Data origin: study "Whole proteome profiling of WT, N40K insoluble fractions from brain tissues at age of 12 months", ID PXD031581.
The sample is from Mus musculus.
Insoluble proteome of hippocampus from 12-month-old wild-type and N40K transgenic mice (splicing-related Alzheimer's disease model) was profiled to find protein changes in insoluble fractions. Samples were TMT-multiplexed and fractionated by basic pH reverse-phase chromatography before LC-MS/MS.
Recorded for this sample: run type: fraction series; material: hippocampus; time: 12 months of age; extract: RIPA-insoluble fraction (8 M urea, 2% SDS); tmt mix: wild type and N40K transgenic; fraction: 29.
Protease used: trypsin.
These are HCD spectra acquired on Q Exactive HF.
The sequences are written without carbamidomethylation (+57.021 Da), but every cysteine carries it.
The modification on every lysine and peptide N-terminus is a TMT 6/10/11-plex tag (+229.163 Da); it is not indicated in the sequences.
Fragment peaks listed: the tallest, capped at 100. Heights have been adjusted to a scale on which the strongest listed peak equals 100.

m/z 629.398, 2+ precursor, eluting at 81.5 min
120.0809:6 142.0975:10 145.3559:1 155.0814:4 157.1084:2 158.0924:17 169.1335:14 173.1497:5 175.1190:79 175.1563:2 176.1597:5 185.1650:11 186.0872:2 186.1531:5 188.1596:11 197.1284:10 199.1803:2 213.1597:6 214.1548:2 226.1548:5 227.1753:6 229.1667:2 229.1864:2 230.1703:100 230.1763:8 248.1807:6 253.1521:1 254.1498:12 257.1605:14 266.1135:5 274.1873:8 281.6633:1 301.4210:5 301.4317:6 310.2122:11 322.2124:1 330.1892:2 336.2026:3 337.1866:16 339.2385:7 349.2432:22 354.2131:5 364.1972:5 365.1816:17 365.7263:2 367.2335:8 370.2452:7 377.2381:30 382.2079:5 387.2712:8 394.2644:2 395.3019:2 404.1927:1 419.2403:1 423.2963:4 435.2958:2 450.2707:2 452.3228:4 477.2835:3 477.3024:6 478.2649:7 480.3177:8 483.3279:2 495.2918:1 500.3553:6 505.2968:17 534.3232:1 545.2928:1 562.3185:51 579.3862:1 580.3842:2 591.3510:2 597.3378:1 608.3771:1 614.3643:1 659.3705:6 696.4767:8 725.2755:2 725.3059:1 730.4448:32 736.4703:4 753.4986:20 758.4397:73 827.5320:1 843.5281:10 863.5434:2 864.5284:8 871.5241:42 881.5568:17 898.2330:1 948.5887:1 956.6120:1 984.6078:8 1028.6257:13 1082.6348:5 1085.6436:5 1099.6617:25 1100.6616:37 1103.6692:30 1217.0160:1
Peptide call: FQGPVLLVR
Probability: 99%
Chemical formula: C57[13C]4H101N14[15N]O13; Calculated monoisotopic mass: 1256.7808 Da; Intensity explained: 70%; Measured neutral mass: 1256.781 Da
Fragment assignments:
- 120.0809: Imm-F
- 155.0814: internal GP
- 157.1084: y1-H2O
- 158.0924: y1-NH3
- 169.1335: internal PV-CO
- 175.1190: y1
- 185.1650: internal VL-CO
- 186.0872: internal QG
- 197.1284: internal PV
- 199.1803: internal LL-CO
- 213.1597: internal VL
- 227.1753: internal LL
- 230.1703: tag ion
- 254.1498: internal GPV
- 257.1605: y2-NH3
- 274.1873: y2
- 310.2122: internal PVL
- 349.2432: a1
- 367.2335: internal GPVL
- 370.2452: y3-NH3
- 377.2381: b1
- 382.2079: internal QGPV
- 387.2712: y3
- 423.2963: internal PVLL
- 477.3024: a2
- 483.3279: y4-NH3
- 500.3553: y4
- 505.2968: b2
- 534.3232: a3
- 545.2928: b3-NH3
- 562.3185: b3
- 659.3705: b4
- 696.4767: y6
- 730.4448: a5
- 736.4703: y7-NH3
- 753.4986: y7
- 758.4397: b5
- 843.5281: a6
- 864.5284: y8-NH3
- 871.5241: b6
- 881.5568: y8
- 956.6120: a7
- 984.6078: b7